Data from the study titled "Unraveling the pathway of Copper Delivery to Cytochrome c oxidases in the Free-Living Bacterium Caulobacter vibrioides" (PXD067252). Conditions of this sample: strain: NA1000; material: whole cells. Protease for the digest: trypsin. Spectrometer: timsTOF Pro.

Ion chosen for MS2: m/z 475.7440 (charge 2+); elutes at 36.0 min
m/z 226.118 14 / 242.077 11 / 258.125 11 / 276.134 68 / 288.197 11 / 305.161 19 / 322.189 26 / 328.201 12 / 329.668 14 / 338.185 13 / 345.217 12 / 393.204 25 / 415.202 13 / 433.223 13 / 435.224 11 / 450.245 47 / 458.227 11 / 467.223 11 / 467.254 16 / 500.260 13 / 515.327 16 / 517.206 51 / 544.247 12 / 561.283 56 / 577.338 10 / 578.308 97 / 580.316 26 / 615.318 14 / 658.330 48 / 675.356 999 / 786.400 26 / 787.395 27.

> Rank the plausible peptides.
1. FQPQQFR - secure

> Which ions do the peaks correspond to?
{"y2": 322.189, "y3": 450.245, "y4": 578.308, "y5": 675.356, "y5^2": 338.185, "b2": 276.134, "y2-NH3": 305.161, "y3-NH3": 433.223, "y4-NH3": 561.283, "y5-NH3": 658.330, "y5-NH3^2": 329.668, "y6-NH3": 786.400, "b2-H2O": 258.125, "internal QP": 226.118}

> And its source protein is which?
Succinate dehydrogenase hydrophobic membrane anchor subunit (CCNA_03643, A0A0H3CDM8), residues 19 to 25.

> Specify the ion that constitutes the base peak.
Identity of m/z 675.356: y5 - the last 5 residues (PQQFR), charge 1+.